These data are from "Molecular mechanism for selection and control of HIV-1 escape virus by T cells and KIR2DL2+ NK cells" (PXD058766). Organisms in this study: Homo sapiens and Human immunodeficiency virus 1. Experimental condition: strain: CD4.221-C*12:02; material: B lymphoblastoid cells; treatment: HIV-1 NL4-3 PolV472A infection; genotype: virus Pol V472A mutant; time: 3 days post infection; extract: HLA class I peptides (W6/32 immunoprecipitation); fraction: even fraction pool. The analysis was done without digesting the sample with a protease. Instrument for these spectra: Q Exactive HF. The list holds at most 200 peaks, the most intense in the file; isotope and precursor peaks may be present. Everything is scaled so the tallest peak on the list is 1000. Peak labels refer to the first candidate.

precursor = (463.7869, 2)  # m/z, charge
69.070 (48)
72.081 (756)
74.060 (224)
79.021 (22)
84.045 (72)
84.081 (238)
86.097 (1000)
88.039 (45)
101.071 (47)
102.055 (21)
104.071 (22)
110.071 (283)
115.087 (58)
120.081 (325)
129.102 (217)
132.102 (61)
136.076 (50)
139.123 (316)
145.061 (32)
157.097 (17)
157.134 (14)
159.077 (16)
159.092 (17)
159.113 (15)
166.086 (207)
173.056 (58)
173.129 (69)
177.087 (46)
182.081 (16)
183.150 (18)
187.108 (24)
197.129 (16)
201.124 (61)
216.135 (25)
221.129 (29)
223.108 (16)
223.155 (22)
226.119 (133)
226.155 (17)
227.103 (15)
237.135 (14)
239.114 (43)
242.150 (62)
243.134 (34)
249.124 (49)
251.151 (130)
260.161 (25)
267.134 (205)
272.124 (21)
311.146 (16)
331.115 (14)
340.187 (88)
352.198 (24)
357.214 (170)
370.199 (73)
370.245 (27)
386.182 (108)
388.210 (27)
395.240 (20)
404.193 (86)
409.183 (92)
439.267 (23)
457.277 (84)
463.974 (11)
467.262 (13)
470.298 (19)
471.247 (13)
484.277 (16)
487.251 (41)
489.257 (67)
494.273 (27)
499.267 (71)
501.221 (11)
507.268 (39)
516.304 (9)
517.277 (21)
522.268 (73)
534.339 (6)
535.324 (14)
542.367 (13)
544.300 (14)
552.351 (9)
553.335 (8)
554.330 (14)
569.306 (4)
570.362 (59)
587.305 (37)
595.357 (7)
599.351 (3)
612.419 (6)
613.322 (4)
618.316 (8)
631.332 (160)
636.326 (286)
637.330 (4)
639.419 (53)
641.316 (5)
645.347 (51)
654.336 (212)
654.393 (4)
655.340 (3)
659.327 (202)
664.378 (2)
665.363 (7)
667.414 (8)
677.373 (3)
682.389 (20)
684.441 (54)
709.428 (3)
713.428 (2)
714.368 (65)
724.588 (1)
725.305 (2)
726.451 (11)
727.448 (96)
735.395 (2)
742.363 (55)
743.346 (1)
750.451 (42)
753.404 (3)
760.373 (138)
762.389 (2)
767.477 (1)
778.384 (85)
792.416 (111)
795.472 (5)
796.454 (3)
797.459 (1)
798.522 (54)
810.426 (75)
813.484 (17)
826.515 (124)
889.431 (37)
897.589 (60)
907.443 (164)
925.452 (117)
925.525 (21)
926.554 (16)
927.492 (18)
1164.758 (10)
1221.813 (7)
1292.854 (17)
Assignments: [(132.10, "y(1)+ +L"), (260.16, "y(2)+ +Q"), (357.21, "y(3)+ +P"), (470.30, "y(4)+ +L"), (726.45, "y(6)+ +KQ"), (813.48, "y(7)+ +S"), (201.12, "b(2)+ +IS"), (457.28, "b(4)+ +KQ"), (570.36, "b(5)+ +L"), (667.41, "b(6)+ +P"), (795.47, "b(7)+ +Q"), (242.15, "y(2)-H2O+"), (243.13, "y(2)-NH3+"), (340.19, "y(3)-NH3+"), (709.43, "y(6)-NH3+"), (796.45, "y(7)-NH3+"), (439.27, "b(4)-H2O+"), (552.35, "b(5)-H2O+"), (553.34, "b(5)-NH3+"), (173.13, "a(2)+"), (542.37, "a(5)+"), (639.42, "a(6)+"), (767.48, "a(7)+"), (84.05, "imm(Q-NH3)"), (84.08, "imm(K-NH3)"), (86.10, "imm(L/I)"), (101.07, "imm(Q)"), (797.46, "y(7)-NH3+ isotope")]
Match: ISKQLPQL (99%)
Modified residues: none; Calculated mass: 925.5597 Da; Bond coverage: 6 of 7; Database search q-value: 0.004; Protein match: Serine/threonine-protein kinase mTOR (MTOR, P42345); Protein's organism: Homo sapiens; Neutral mass: 925.559 Da